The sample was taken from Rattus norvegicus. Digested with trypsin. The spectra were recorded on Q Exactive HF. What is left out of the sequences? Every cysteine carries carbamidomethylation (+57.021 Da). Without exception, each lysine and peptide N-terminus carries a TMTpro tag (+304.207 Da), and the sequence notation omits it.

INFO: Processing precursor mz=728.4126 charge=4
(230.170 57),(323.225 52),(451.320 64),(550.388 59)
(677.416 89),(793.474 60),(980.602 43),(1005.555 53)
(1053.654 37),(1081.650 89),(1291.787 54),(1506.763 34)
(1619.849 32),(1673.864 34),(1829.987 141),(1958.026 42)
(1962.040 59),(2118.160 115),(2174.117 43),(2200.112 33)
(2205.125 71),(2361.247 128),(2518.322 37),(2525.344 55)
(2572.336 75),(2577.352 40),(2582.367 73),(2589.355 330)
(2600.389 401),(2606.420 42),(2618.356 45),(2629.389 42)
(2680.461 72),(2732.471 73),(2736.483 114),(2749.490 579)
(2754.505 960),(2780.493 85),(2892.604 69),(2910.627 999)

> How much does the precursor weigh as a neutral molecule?
2909.621 Da, where the mass equals 4 times (m/z − 1.00728).

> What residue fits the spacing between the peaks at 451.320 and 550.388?
They sit 99.068 apart, and that matches valine (V) (residue mass 99.068).

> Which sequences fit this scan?
KENTPLLNCARPDQDVK
Estimated confidence: 99%

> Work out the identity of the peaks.
2910.627: prec
1829.987: y13
2361.247: b15
2118.160: b13
1081.650: b4
451.320: y1
793.474: y4
550.388: y2
1291.787: b6
1005.555: y6
980.602: b3
2174.117: y16
1053.654: a4
1506.763: y10
1619.849: y11